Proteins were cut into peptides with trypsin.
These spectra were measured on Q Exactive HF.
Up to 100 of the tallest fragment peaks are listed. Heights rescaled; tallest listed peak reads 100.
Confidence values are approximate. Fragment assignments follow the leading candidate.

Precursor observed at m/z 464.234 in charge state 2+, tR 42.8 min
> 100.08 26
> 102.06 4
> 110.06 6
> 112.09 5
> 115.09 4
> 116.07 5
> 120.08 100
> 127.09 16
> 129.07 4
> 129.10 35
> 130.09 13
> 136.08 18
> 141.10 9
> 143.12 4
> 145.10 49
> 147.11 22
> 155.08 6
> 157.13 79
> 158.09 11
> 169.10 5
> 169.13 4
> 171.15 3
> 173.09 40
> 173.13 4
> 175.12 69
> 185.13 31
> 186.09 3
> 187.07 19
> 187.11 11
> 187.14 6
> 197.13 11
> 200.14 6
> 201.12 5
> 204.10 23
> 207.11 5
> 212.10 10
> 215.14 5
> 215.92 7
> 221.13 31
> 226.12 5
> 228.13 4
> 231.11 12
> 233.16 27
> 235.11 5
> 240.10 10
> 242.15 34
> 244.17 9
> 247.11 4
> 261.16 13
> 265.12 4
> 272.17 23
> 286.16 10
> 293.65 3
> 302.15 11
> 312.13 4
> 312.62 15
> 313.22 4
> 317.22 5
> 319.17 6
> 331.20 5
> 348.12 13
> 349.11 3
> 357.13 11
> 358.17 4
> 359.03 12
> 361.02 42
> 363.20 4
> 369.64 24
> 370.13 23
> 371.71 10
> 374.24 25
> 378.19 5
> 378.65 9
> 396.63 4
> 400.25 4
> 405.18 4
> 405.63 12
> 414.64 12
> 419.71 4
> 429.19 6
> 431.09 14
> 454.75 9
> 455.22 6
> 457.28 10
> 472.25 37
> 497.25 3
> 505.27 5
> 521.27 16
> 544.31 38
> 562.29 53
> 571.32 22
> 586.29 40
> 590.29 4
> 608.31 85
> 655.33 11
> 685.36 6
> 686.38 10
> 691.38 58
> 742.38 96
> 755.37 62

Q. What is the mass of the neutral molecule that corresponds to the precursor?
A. (m/z − 1.00728) × 2 = 926.453 Da.

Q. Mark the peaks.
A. imm(F) 120.08; y6 608.31; y7 755.37; y7-CH4SO 691.38; a2 145.10; b2 173.09; y6-CH4SO 544.31; y1-H2O 129.10; y4 374.24; y1 147.11; y5 521.27; y1-NH3 130.09; b3-H2O 302.15; y5-CH4SO 457.28; p-H2O²⁺ 455.22; b2-H2O 155.08; y3 317.22; y7²⁺ 378.19; y8-H2O²⁺ 419.71; int(GGI) 228.13; y6-H2O 590.29; int(SM[+15.9949]GG) 349.11

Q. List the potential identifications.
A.
  ATFSM[+15.9949]GGIK (very high)

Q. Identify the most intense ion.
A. The identity of the m/z 120.08 peak is imm(F): the immonium ion of phenylalanine.

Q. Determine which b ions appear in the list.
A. b2.

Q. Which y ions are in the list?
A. y1, y3, y4, y5, y6 and y7.

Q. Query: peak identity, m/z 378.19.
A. m/z 378.19 is identified as y7²⁺, representing the last 7 residues (FSMGGIK), charge 2+.